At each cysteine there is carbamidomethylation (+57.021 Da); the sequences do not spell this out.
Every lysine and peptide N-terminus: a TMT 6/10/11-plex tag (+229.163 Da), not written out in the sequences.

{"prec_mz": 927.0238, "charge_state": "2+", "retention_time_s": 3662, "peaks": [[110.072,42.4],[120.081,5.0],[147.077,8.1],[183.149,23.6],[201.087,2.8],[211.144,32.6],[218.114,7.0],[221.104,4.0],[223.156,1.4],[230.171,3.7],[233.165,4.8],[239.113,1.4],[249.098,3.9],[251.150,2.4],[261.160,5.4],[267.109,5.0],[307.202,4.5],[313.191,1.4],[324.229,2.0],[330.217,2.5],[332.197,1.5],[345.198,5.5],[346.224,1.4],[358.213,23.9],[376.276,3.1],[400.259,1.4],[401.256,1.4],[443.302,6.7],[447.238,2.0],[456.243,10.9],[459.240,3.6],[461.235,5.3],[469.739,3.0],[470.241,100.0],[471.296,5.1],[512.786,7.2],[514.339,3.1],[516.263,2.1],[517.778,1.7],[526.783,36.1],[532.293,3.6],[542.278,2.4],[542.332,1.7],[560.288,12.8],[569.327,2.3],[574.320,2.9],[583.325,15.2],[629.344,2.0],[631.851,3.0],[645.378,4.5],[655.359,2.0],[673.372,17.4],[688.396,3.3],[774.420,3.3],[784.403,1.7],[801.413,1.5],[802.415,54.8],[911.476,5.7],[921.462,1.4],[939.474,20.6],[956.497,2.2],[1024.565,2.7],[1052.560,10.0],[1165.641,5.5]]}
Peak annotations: 147.077 y1, 218.114 y2, 345.198 b1, 459.240 b2, 560.288 b3, 673.372 b4, 802.415 b5, 939.474 b6, 1052.560 b7, 526.783 b7++, 1165.641 b8, 583.325 b8++, 631.851 b9++, 201.087 y2-NH3, 461.235 y4-NH3, 574.320 y5-NH3, 542.278 b3-H2O, 655.359 b4-H2O, 784.403 b5-H2O, 921.462 b6-H2O, 517.778 b7-H2O++, 532.293 a3, 645.378 a4, 774.420 a5, 911.476 a6, 1024.565 a7, 183.149 LP-CO internal, 211.144 LP internal, 223.156 HL-CO internal, 233.165 LF-CO internal, 239.113 EH-CO internal, 249.098 EH-H2O internal, 251.150 HL internal, 261.160 LF internal, 267.109 EH internal, 324.229 LLP internal, 332.197 FLA internal, 358.213 PLF internal, 471.296 LPLF internal, 542.332 PLFLA internal, 110.072 immonium H, 120.081 immonium F, 230.171 tag ion
Matches:
- DNTIEHLLPLFLAQ (0.99)
Molecular formula: C83[13C]4H138N19[15N]O24 | Precursor error: +1.8 ppm | Cleavages seen: 11 of 13 | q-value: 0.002 | Protein match: Serine/threonine-protein phosphatase 2A 65 kDa regulatory subunit A alpha isoform (Ppp2r1a, Q76MZ3) | Protein positions: 359-372 | Taxon: Mus musculus | Peptide ends: one end was not made by the enzyme | Residues whose order the peaks leave open: L10-L12

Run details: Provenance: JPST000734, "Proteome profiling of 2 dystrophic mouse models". The specimen is from Mus musculus. Conditions of this sample: strain: C57BL/6 background; material: tibialis anterior muscle; health: mixed: healthy and Duchenne muscular dystrophy models; multiplexed genotypes: wild type, mdx, mdx52 (3 mice each); fraction: IEF fraction 27. Proteins were proteolysed with trypsin. For these measurements the instrument was Q Exactive and fragmentation was done by HCD.